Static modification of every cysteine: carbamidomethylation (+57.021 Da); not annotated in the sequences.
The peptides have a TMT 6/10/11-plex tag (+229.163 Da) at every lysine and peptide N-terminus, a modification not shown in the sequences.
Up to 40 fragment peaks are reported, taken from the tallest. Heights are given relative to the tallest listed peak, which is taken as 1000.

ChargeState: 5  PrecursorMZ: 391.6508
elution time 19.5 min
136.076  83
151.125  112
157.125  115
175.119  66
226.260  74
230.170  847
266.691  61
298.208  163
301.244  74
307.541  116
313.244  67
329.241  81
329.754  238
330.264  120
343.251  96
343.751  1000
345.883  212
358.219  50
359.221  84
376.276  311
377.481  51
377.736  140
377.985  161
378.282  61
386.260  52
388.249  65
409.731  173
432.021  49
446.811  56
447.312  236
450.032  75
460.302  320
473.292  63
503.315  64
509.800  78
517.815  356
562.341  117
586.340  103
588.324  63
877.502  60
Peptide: VKPHDKDAK (99%)
Modified residues: only the fixed ones
Calculated mass: 1953.2183 Da
Explained intensity: 63%
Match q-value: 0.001
Source protein: Serine/threonine-protein phosphatase 5 (PPP5C, P53041)
Position in protein: 125-133
Species: Homo sapiens
Measured neutral mass: 1953.218 Da
Order not shown by the fragments: none
Peak assignments: 376.276 (y_1+), 447.312 (y_2+), 562.341 (y_3+), 460.302 (y_4++), 517.815 (y_5++), 586.340 (y_6++), 329.241 (b_1+), 343.751 (b_2++), 307.541 (b_4+++), 345.883 (b_5+++), 503.315 (b_7+++), 301.244 (a_1+), 388.249 (precursor-NH3^5), 473.292 (internal DK), 230.170 (tag ion)

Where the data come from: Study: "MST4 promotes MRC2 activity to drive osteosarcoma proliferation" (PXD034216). Sample source (organism): Homo sapiens. The sample: strain: SaOS-2; material: osteosarcoma cells; tmt mix: MST4 overexpression and empty vector control, three replicates each. The digestion used trypsin. How were the spectra acquired? On Orbitrap Fusion, using HCD.